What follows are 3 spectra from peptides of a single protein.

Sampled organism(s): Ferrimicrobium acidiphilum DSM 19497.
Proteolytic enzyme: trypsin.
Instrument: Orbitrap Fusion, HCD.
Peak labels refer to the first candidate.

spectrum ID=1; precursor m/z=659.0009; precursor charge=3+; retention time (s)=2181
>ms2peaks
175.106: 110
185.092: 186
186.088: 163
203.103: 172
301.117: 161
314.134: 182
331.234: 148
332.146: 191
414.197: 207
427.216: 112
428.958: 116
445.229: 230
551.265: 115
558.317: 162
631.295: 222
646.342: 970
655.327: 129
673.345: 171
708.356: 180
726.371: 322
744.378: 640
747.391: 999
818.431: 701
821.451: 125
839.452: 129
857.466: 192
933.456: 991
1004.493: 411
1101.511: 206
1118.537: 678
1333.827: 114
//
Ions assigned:
| m/z | ion |
|---|---|
| 175.11 | a2 |
| 185.09 | b2-H2O |
| 186.09 | int(NA) |
| 203.10 | b2 |
| 301.12 | int(NAD) |
| 314.13 | b3-H2O |
| 331.23 | y3 |
| 332.15 | b3 |
| 414.20 | int(DAIN) |
| 427.22 | b4-H2O |
| 445.23 | b4 |
| 551.27 | y11-NH3^2 |
| 558.32 | b5 |
| 646.34 | y6 |
| 655.33 | b6-H2O |
| 673.35 | b6 |
| 726.37 | b7-H2O |
| 744.38 | b7 |
| 747.39 | y7 |
| 818.43 | y8 |
| 839.45 | b8-H2O |
| 857.47 | b8 |
| 933.46 | y9 |
| 1004.49 | y10 |
| 1101.51 | y11-NH3 |
| 1118.54 | y11 |
What it could be:
  TTELIDAINADATGEELAK [0.99]

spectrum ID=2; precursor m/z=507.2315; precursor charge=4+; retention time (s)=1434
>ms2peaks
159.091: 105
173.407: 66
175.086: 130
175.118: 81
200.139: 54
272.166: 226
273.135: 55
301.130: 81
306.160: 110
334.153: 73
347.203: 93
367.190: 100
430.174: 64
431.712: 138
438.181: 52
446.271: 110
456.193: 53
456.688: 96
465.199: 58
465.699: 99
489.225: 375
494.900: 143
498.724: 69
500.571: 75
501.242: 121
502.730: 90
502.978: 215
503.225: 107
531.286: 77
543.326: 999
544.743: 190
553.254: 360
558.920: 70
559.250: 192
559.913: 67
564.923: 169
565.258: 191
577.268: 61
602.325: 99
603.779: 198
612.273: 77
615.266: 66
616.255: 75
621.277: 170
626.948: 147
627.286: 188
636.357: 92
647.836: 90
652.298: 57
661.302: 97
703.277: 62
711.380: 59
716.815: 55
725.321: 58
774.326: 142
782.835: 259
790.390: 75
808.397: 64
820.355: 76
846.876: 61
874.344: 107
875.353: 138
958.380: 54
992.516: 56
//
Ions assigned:
| m/z | ion |
|---|---|
| 159.09 | immonium W |
| 175.12 | y1 |
| 306.16 | a2 |
| 334.15 | b2 |
| 367.19 | y5^2 |
| 431.71 | y6^2 |
| 489.23 | y7^2 |
| 502.73 | precursor-H2O^4 |
| 502.98 | precursor-NH3^4 |
| 503.23 | precursor-NH3^4 M+1 |
| 544.74 | y8-NH3^2 |
| 553.25 | y8^2 |
| 559.25 | int(WKDE) |
| 564.92 | y13^3 |
| 565.26 | y13^3 M+1 |
| 603.78 | y9^2 |
| 626.95 | y14^3 |
| 627.29 | y14^3 M+1 |
| 716.82 | y11-NH3^2 |
| 725.32 | y11^2 |
| 774.33 | y12-NH3^2 |
| 782.84 | y12^2 |
| 820.36 | b6 |
| 846.88 | y13^2 |
What it could be:
  FWKDENTQDESEWRR [0.99]
Apparently also in the isolation window: HYEWSNGTPVTAR, 3+, precursor 506.58. Ions: b2 301.13, y3 347.20, b3 430.17, y4 446.27, y5 543.33, b7 874.34

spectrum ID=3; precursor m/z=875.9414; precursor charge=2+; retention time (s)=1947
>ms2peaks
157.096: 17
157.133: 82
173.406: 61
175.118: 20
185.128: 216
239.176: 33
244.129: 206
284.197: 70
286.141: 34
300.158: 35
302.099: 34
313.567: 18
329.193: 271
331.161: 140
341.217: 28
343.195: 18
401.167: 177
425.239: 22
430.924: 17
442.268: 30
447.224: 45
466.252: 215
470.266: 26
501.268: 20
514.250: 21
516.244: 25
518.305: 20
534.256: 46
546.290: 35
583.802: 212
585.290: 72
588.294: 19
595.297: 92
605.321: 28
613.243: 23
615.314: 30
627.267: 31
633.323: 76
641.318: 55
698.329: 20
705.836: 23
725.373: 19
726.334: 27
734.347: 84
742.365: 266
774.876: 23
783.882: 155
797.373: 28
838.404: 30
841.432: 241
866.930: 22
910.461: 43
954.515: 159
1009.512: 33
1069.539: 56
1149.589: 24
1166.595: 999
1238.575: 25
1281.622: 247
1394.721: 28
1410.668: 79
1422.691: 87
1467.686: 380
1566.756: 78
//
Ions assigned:
| m/z | ion |
|---|---|
| 157.10 | int(VG) |
| 157.13 | a2 |
| 175.12 | y1 |
| 185.13 | b2 |
| 284.20 | b3 |
| 286.14 | int(VGE) |
| 302.10 | int(GED) |
| 329.19 | y3 |
| 341.22 | b4 |
| 401.17 | int(VGED) |
| 425.24 | int(PDIV) |
| 442.27 | a5 |
| 466.25 | y4 |
| 470.27 | b5 |
| 583.80 | y10^2 |
| 585.29 | b6 |
| 595.30 | y5 |
| 641.32 | y11^2 |
| 705.84 | y12^2 |
| 734.35 | y13^2 |
| 742.37 | y6 |
| 774.88 | y14-H2O^2 |
| 783.88 | y14^2 |
| 797.37 | b8 |
| 841.43 | y7 |
| 866.93 | precursor-H2O^2 |
| 910.46 | b9 |
| 954.52 | y8 |
| 1009.51 | b10 |
| 1069.54 | y9 |
| 1166.60 | y10 |
| 1281.62 | y11 |
| 1410.67 | y12 |
| 1422.69 | b13 |
| 1467.69 | y13 |
| 1566.76 | y14 |
What it could be:
  ALVGEDPDIVFEHPGR [0.99]

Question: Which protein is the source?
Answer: Crotonyl-CoA reductase (ccr, A0A0D8FTF6).

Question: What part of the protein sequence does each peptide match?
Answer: TTELIDAINADATGEELAK (2-20), FWKDENTQDESEWRR (284-298), ALVGEDPDIVFEHPGR (305-320).

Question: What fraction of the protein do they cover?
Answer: 50/454 residues (11%).